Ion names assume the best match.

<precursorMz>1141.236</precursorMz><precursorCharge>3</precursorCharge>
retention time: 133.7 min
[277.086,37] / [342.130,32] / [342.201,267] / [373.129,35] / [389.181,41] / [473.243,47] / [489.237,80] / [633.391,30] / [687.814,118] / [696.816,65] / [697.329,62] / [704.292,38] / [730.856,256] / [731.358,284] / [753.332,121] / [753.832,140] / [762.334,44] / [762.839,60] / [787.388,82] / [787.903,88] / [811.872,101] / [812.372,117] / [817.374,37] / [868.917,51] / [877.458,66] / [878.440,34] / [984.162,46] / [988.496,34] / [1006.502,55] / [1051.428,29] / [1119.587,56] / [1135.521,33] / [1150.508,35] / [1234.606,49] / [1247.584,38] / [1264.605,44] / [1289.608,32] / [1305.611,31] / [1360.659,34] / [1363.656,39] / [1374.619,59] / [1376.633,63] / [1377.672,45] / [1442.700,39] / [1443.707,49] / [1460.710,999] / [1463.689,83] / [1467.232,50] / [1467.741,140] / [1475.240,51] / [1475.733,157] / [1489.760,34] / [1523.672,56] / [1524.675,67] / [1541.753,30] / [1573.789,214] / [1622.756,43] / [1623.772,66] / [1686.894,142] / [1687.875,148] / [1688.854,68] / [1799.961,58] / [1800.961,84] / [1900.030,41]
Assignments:
ion	m/z
y6+	633.391
y8+ +DE	877.458
y9+ +E	1006.502
y10+ +I	1119.587
y11+ +D	1234.606
y12+ +E	1363.656
y13+ +P	1460.710
y13++	730.856
y14+ +L	1573.789
y16+ +IL	1799.961
y26++	1467.232
b3+ +VLE	342.201
b4+ +M(ox)	489.237
b11+	1305.611
b13+ +SM	1523.672
b14+ +V	1622.756
y9-H2O+	988.496
y13-H2O+	1442.700
b12-H2O+	1374.619
EM(ox) internal	277.086
PED internal	342.130
PYQ internal	389.181
y13++ isotope	731.358
y13-H2O+ isotope	1443.707
y26++ isotope	1467.741
b13+ isotope	1524.675
b14+ isotope	1623.772
y16+ isotope	1800.961
Best candidate: VLEM(ox)PYQGEELSMVILLPEDIEDESTGLKK (tentative) or VLEMPYQGEELSM(ox)VILLPEDIEDESTGLKK (speculative)
From protein: Leukocyte elastase inhibitor (Serpinb1, G3GWX6) | Position in protein: 216-245

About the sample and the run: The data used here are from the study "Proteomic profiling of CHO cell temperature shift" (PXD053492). Derived from Cricetulus griseus. Experimental condition: strain: CHO-K1 (monoclonal antibody producing); material: cells; medium: SFM-II; treatment: temperature shift to 31 °C. The enzyme used for digestion was trypsin. For these measurements the instrument was Orbitrap Eclipse and fragmentation was done by HCD.